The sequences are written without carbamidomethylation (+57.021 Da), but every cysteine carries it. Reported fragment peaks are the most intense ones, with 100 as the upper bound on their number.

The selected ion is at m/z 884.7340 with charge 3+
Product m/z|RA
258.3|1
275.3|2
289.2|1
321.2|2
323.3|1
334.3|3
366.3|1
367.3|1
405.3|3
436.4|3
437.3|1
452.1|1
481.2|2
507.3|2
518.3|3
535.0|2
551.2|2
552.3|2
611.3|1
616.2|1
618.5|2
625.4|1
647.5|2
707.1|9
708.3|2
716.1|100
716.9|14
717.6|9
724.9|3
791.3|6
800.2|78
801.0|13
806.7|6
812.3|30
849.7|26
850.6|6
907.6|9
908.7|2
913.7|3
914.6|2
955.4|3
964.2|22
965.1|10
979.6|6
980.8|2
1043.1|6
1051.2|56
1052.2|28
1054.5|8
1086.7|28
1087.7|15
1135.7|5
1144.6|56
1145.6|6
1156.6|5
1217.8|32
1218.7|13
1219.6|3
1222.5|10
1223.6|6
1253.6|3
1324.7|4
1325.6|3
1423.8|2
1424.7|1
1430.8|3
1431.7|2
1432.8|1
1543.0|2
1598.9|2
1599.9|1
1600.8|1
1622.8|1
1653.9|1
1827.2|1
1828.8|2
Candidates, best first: no peptide assigned

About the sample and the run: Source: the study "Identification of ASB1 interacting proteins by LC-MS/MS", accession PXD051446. Species: Mus musculus. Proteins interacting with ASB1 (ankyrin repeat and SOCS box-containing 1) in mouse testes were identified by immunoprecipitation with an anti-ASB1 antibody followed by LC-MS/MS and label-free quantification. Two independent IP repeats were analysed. Experimental condition: material: testis; treatment: anti-ASB1 immunoprecipitation; extract: immunoprecipitate, in-gel tryptic digest. Peptides were produced with trypsin as the protease. The measurements were made on LTQ Orbitrap Velos. Expect fragment mass errors of up to 0.5 m/z.